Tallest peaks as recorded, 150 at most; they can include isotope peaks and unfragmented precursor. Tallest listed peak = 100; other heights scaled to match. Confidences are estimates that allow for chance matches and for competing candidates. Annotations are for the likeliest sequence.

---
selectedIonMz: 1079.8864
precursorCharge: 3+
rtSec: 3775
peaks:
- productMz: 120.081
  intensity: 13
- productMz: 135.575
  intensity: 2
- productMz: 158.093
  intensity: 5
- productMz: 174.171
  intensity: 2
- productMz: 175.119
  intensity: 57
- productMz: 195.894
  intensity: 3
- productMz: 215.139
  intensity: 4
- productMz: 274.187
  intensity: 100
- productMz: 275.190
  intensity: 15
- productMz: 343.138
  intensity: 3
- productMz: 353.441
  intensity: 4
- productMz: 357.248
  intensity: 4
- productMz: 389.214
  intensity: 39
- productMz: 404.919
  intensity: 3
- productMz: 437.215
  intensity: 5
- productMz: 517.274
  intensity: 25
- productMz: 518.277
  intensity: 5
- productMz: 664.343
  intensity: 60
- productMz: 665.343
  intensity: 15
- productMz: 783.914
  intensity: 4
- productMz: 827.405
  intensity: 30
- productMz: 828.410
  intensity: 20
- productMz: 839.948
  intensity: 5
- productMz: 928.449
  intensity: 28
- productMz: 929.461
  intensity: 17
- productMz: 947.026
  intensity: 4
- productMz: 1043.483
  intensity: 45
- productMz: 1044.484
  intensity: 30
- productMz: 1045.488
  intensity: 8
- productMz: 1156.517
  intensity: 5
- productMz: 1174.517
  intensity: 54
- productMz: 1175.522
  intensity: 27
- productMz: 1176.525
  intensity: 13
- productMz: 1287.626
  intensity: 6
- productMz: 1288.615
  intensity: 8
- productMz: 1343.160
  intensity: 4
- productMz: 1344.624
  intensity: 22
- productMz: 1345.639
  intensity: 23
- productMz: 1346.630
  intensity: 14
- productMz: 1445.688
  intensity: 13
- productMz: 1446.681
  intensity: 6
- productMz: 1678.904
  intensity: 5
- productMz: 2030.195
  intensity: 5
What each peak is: y1 +R (175.119), y2 +V (274.187), y3 +D (389.214), y4 +Q (517.274), y5 +F (664.343), y6 +Y (827.405), y7 +T (928.449), y8 +D (1043.483), y9 +M (1174.517), y10 +I (1287.626), y11 +G (1344.624), y12 +T (1445.688), b15 (1678.904), b15²⁺ (839.948), b17²⁺ +LT (947.026), y1-NH3 (158.093), y9-H2O (1156.517), int LT (215.139), int NNN (343.138), int IHDA (437.215), imm. F (120.081), y2 isotope (275.190), y4 isotope (518.277), y5 isotope (665.343), y6 isotope (828.410), y7 isotope (929.461), y8 isotope (1044.484), y8 2nd isotope (1045.488), y9 isotope (1175.522), y9 2nd isotope (1176.525), y11 isotope (1345.639), y12 isotope (1446.681)
ID: FVNNNLSQVIHDAILLTGIMDTYFQDVR picked at isotope +1 (prob. 90%)
Modified residues: none
Monoisotopic mass: 3235.6336 Da
Share of listed intensity explained: 93%
Bonds covered: 13 of 27
Organism: Homo sapiens
Measured neutral mass: 3236.637 Da (M+1 peak)

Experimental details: The origin of the sample is Homo sapiens. Proteins were cut into peptides with trypsin. These are HCD spectra.